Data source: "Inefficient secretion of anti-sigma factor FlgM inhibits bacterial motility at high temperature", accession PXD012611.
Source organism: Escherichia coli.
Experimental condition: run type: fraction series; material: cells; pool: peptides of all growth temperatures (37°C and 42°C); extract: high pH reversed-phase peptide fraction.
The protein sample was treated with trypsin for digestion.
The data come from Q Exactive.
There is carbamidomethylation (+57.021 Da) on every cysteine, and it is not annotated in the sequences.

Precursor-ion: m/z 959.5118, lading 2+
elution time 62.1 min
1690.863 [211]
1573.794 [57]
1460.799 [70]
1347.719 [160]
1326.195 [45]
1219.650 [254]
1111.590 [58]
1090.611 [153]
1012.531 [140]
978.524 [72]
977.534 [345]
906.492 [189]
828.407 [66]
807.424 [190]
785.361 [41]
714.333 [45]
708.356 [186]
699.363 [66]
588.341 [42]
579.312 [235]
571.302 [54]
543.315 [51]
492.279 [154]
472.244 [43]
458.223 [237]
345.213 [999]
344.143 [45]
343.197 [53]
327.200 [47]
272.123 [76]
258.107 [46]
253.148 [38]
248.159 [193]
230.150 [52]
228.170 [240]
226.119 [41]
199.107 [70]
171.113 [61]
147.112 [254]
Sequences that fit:
  VKDDLQELAVVESFPTK	0.99
Modified residues: none
Elemental formula: C86H140N20O29
Theoretical neutral mass: 1917.0095 Da
Precursor mass error: -0.2 ppm
Intensity explained: 92%
Bonds covered: 15 of 16
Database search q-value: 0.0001
Protein match: Translation initiation factor IF-3 (infC, P0A709)
Taxon: Escherichia coli
Neutral mass: 1917.009 Da
Residues whose order the peaks leave open: V1-K2
Marked peaks:
345.213  y3
977.534  y9
147.112  y1
1219.650  y11
228.170  b2
458.223  b4
579.312  y5
1690.863  y15
248.159  y2
807.424  y7
906.492  y8
708.356  y6
1347.719  y12
492.279  y4
1090.611  y10
1012.531  b9
1460.799  y13
199.107  internal-PT
828.407  b7
699.363  b6
171.113  internal-AV
1111.590  b10
1573.794  b14
571.302  b5
343.197  b3
230.150  y2-H2O
543.315  a5
327.200  y3-H2O
258.107  internal-QE
344.143  internal-DDL